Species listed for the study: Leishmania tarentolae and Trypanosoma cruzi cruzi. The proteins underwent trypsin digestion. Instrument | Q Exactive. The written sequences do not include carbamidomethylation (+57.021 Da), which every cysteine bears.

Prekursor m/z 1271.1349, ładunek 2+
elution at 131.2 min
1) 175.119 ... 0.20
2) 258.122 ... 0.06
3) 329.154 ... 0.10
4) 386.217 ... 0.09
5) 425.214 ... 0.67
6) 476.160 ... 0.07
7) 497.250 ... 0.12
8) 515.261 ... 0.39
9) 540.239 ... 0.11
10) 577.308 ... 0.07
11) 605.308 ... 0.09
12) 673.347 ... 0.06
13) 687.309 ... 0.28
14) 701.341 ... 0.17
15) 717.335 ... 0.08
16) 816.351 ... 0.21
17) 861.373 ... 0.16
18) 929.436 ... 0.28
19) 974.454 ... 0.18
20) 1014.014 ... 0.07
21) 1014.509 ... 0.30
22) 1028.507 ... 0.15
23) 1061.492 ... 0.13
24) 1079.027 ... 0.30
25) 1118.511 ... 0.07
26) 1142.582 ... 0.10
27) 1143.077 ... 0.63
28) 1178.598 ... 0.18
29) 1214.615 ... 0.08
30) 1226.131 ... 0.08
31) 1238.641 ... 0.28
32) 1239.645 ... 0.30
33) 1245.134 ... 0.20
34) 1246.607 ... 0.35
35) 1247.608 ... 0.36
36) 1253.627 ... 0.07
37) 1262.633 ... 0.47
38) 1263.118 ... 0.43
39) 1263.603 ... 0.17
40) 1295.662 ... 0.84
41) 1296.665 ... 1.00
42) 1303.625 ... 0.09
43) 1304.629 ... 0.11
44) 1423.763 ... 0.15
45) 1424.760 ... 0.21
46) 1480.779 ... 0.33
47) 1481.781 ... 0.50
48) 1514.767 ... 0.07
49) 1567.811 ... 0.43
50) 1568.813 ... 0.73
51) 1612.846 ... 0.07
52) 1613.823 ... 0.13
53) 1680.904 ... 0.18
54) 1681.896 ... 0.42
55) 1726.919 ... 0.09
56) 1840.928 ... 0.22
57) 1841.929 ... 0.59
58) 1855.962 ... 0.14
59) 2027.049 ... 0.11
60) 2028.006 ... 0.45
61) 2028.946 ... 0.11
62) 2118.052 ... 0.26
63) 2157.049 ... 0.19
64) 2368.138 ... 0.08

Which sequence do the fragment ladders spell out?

A neutral mass of 2540.255 Da follows from the precursor at m/z 1271.1349 with charge 2+.

The y series is read from the C-terminus and starts from water plus a proton (19.018):
y1 175.119: +156.101 = R
y3 425.214: +250.095 = a gap that may be S + Y (this step gives no order)
y4 540.239: +115.025 = D
y5 687.309: +147.070 = F
y6 816.351: +129.042 = E
y7 929.436: +113.085 = L/I
y8 1028.507: +99.071 = V
y10 1238.641: +210.134 = a gap that may be L/I + P (this step gives no order)
y11 1295.662: +57.021 = G
y12 1423.763: +128.101 = K
y13 1480.779: +57.016 = G
y14 1567.811: +87.032 = S
y15 1680.904: +113.093 = L/I
y16 1840.928: +160.024 = C(+57.02)
Between the last y ion and the whole peptide (MH+): 700.33 = an unassigned stretch

b series read N-terminus first; origin at a proton (1.007):
b2 258.122: +257.115 = a gap that may be A + W, or E + Q (this step gives no order)
b3 386.217: +128.095 = K
b4 515.261: +129.044 = E
b5 701.341: +186.080 = W
b6 861.373: +160.032 = C(+57.02)
b7 974.454: +113.081 = L/I
b8 1061.492: +87.038 = S
b9 1118.511: +57.019 = G
b10 1246.607: +128.096 = K
b11 1303.625: +57.018 = G
b ion 1612.846: +309.221 = an unassigned stretch

From these steps alone: [257.115 Da]KEWCLSGKG[210.134 Da]VLEFD[250.095 Da]R. L stands for leucine or isoleucine, which have the same mass.

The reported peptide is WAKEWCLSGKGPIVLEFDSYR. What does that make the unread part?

WA weighs 257.116, for the gap of 257.115.
PI weighs 210.137, for the gap of 210.134.
SY weighs 250.095, for the gap of 250.095.
The peptide's calculated mass is 2540.252 Da.

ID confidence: 99%
Peak assignments:
* 175.12 = y1
* 425.21 = y3
* 540.24 = y4
* 687.31 = y5
* 816.35 = y6
* 929.44 = y7
* 1028.51 = y8
* 1238.64 = y10
* 1295.66 = y11
* 1423.76 = y12
* 1480.78 = y13
* 1567.81 = y14
* 1680.90 = y15
* 1840.93 = y16
* 1014.01 = y17^2
* 1142.58 = y19^2
* 258.12 = b2
* 386.22 = b3
* 515.26 = b4
* 701.34 = b5
* 861.37 = b6
* 974.45 = b7
* 1061.49 = b8
* 1118.51 = b9
* 1246.61 = b10
* 1303.63 = b11
* 1612.85 = b14
* 497.25 = b4-H2O
* 673.35 = a5
* 476.16 = internal EWC
* 1239.65 = y10 iso1
* 1247.61 = b10 iso1
* 1296.67 = y11 iso1
* 1304.63 = b11 iso1
* 1424.76 = y12 iso1
* 1481.78 = y13 iso1
* 1568.81 = y14 iso1